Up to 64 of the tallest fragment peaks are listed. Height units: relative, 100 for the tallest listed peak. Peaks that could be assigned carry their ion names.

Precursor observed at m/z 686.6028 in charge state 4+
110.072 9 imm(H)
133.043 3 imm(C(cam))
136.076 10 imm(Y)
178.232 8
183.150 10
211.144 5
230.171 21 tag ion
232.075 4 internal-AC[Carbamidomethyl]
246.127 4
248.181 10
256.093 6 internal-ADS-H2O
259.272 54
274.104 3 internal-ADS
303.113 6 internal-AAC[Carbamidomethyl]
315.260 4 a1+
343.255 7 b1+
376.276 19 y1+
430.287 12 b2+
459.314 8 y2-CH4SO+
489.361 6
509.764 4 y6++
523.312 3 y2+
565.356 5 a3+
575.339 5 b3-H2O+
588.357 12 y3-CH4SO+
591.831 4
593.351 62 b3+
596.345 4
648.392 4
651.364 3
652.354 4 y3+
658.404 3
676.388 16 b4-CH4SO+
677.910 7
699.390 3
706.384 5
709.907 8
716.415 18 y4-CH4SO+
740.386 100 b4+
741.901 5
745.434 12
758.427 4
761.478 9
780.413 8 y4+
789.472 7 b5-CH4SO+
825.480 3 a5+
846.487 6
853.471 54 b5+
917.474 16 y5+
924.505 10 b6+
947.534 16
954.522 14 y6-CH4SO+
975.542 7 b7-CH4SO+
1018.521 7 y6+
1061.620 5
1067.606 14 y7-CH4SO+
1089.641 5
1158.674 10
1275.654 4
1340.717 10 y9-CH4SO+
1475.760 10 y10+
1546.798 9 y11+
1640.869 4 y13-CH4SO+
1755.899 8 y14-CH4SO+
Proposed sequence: [TMT6plex]-ISYM[Oxidation]LADSAAAC[Carbamidomethyl]LLTHQEM[Oxidation]K[TMT6plex]
Estimated probability: 99%
Could also be: none close
PTMs: a TMT 6/10/11-plex tag on the N-terminus, oxidation on M4, carbamidomethylation on C12, oxidation on M19 and a TMT 6/10/11-plex tag on K20
Precursor error: +0.9 ppm
Intensity explained: 71%

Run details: Material from Bacillus subtilis PY79 was analysed. Sample details: strain: PY79; material: mature spores; extract: high pH reversed-phase peptide fraction; fraction: 5. Cleavage enzyme: trypsin. The mass spectrometer was Orbitrap Fusion.